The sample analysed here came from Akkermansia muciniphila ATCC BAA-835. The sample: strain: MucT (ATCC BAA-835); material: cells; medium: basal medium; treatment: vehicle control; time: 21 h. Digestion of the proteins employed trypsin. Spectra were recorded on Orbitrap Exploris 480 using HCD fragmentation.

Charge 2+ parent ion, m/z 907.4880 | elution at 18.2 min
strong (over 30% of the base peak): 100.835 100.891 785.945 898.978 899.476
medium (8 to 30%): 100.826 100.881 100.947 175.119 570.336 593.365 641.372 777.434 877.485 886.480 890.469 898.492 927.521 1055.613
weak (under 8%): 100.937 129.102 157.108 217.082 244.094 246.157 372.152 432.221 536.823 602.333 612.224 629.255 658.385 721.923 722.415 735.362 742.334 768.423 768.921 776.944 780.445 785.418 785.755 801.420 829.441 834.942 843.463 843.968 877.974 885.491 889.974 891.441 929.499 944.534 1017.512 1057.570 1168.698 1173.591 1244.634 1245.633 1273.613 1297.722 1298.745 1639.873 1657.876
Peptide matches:
1. GADQQEIKFRAPVQAR, confident, 99%
Mods: none | Source protein: Beta-galactosidase (Amuc_1686, B2UM60) | Species: Akkermansia muciniphila | Observed mass: 1812.961 Da | Residues whose order the peaks leave open: G1-A2, Q5-E6, P12-Q14
Assignments:
157.108  y1-H2O
175.119  y1
244.094  b3
246.157  y2
372.152  b4
536.823  y9++
570.336  y5
593.365  y10++
612.224  b6-NH3
629.255  b6
641.372  y6
721.923  y12++
742.334  b7
776.944  y13-H2O++
777.434  y13-NH3++
780.445  y7-NH3
785.945  y13++
834.942  y14-NH3++
843.463  y14++
843.968  y14++ 13C
898.492  p-H2O++
898.978  p-NH3++
899.476  p-NH3++ 13C
927.521  y8-NH3
944.534  y8
1017.512  b9
1055.613  y9-NH3
1168.698  y10-NH3
1173.591  b10
1244.634  b11
1245.633  b11 13C
1297.722  y11-NH3
1639.873  b15